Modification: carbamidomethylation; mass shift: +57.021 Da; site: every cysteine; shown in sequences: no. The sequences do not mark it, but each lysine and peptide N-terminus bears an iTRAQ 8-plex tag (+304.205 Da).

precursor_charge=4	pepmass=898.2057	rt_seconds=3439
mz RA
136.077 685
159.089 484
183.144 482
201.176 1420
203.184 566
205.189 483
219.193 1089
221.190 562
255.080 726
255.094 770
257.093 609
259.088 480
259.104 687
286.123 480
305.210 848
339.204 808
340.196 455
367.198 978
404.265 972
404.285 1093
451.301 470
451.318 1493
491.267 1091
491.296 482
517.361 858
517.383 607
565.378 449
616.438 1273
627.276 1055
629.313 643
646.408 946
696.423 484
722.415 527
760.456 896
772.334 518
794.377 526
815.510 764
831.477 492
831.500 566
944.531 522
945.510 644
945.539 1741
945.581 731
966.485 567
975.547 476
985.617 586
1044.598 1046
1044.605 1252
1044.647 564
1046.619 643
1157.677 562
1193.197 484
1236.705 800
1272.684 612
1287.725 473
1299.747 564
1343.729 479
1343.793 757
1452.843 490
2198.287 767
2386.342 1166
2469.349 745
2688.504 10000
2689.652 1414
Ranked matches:
- VIENANVIMATYEDPLLGDCQVYPEK (0.90)
Explained intensity: 20%
Backbone bonds with an ion: 10 of 25
Labelled peaks:
* 945.539 = b6
* 451.318 = y1
* 404.285 = b1
* 1044.598 = b7
* 646.408 = b3
* 760.456 = b4
* 517.361 = b2
* 305.210 = tag ion
* 339.204 = y3^2+
* 136.077 = immonium Y
* 1157.677 = b8
* 831.477 = b5

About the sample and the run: This one is from Arachis hypogaea. Experimental condition: run type: fraction series; material: shell; extract: high-pH reversed-phase peptide fraction; itraq channels: mixed treatment conditions. Enzymatic digestion was performed using trypsin. The data come from TripleTOF 5600.